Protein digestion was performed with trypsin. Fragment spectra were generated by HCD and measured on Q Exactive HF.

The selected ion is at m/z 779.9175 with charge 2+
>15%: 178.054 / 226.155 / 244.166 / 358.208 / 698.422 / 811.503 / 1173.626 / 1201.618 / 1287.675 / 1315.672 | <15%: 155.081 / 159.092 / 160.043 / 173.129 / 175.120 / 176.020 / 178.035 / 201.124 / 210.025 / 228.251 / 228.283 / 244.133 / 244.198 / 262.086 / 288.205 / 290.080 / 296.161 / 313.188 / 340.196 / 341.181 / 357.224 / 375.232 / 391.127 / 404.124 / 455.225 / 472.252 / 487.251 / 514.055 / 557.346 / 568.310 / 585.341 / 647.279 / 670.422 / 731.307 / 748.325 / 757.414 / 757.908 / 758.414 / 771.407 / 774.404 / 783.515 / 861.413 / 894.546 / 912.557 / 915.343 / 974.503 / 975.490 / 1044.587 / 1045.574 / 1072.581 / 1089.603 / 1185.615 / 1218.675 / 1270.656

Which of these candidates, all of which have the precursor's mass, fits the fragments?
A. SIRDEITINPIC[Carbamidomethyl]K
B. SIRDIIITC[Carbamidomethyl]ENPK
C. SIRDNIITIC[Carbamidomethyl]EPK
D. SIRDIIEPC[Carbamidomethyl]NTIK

Which one? B, SIRDIIITC[Carbamidomethyl]ENPK.

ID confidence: 99%
Peak assignments:
- y2, 244.17
- b11, 1315.67
- b7, 811.50
- y2-H2O, 226.16
- b10, 1201.62
- b6, 698.42
- a11, 1287.68
- y3, 358.21
- a10, 1173.63
- y3-NH3, 341.18
- b8, 912.56
- y6, 748.33
- p-NH3^2, 771.41
- a2, 173.13
- b4, 472.25
- b9, 1072.58
- b5, 585.34
- y8, 974.50
- y7, 861.41
- b2, 201.12
- b4-NH3, 455.23
- b8-H2O, 894.55
- y5, 647.28
- a9, 1044.59
- b5-NH3, 568.31
- b3, 357.22
- y4, 487.25
- int(TC[Carbamidomethyl]), 262.09
- int(C[Carbamidomethyl]EN), 404.12
- a6, 670.42
- int(TC[Carbamidomethyl]E), 391.13
- int(C[Carbamidomethyl]E), 290.08
- y6-NH3, 731.31
- b3-NH3, 340.20